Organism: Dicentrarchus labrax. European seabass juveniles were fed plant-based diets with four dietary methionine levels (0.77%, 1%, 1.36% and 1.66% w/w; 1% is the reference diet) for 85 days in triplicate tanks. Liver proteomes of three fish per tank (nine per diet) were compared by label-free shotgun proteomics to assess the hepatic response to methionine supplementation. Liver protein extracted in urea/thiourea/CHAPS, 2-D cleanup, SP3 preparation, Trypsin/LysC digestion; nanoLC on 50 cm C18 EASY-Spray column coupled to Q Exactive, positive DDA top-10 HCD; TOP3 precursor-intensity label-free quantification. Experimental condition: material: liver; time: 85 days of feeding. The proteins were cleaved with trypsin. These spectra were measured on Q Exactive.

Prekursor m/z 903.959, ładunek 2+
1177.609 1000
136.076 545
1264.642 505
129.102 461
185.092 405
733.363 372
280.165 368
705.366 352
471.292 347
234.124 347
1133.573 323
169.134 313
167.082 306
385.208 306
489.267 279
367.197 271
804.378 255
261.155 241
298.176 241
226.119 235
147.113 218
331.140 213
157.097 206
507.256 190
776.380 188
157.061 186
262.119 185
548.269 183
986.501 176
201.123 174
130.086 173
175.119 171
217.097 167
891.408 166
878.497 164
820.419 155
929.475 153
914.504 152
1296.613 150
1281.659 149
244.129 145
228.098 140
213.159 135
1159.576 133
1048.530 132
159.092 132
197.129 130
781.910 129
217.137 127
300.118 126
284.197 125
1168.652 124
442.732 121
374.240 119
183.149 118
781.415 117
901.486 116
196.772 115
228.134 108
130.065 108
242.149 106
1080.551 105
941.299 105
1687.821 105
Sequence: SSAPSLSPSDYLLDINK (very high, 99%)
PTMs: none; Molecular formula: C79H127N19O29; Calculated mass: 1805.9047 Da; Share of listed intensity explained: 40%; Backbone bonds with an ion: 9 of 16; Protein's organism: Dicentrarchus labrax; Measured neutral mass: 1805.903 Da; Stretches of unproven order: S1-A3, P4-L6, S9-D10, Y11-L13
Peak labels: 1177.61 y10 | 136.08 imm. Y | 1264.64 y11 | 129.10 y1-H2O | 280.17 int. PSL-H2O | 385.21 int. PSLS | 489.27 y4 | 261.16 y2 | 298.18 int. PSL | 147.11 y1 | 157.06 b2-H2O | 130.09 y1-NH3 | 878.50 y7 | 244.13 y2-NH3 | 228.10 b3-H2O | 781.91 y14^2 13C | 300.12 int. PSD | 374.24 y3 | 781.42 y14^2 | 1080.55 y9